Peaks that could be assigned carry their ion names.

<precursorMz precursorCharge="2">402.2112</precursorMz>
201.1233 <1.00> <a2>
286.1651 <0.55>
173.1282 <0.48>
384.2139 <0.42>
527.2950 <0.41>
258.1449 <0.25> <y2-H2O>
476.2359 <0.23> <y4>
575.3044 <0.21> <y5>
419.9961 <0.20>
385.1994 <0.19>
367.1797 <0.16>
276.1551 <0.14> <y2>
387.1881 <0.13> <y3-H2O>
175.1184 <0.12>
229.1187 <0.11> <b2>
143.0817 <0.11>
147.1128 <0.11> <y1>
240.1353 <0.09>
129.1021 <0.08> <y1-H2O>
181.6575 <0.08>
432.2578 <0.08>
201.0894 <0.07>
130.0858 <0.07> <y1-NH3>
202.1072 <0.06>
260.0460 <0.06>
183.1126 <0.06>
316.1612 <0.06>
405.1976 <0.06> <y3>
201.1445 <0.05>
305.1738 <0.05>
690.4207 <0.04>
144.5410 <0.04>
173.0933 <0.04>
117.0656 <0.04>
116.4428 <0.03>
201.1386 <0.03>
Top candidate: DLVAEEK
P(correct): 0.99
Close rivals: nothing close
PTMs: none
Precursor error: +0.7 ppm
Share of listed intensity explained: 41%
Bonds covered: 5 of 6
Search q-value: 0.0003
Taxon: Mycobacterium tuberculosis
Residues the ladder does not order: D1-L2

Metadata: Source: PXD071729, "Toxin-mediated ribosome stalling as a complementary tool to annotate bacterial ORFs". organism=Mycobacterium tuberculosis H37Rv. Proteolysis was carried out with trypsin. Acquired on Orbitrap Eclipse.